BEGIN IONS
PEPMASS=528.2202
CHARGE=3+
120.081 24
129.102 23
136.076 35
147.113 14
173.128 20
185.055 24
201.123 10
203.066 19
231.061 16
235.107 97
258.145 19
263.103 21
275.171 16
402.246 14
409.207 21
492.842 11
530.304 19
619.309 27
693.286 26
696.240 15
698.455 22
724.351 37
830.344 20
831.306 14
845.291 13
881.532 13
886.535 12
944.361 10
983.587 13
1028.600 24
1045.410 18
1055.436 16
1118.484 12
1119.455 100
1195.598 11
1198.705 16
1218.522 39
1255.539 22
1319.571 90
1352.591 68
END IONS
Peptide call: DDPHAC(cam)YST(fo)VFDK
Assignment confidence: weak
Other contenders: DDPHAC(cam)YS(fo)TVFDK [very weak]
These differ only in where the modification sits.
Observed mass: 1581.639 Da
Annotated peaks, assuming the first: 120.081 immonium F | 129.102 y1-H2O | 136.076 immonium Y | 147.113 y1 | 203.066 a2 | 231.061 b2 | 409.207 y3 | 619.309 y5-H2O | 696.240 b6 | 724.351 y6 | 1118.484 y9 | 1255.539 y10 | 1352.591 y11

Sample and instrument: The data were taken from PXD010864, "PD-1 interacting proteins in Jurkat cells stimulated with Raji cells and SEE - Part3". Sampled organism(s): Homo sapiens. The sample: strain: Jurkat T cells with Raji B cells; material: cell lysate; extract: Strep-Tactin affinity purification of PD-1 complexes. Protease used: trypsin. Data were collected on Orbitrap Fusion Lumos. Peaks come from MaxQuant's processed lists, in which most multiply charged fragments are given as 1+.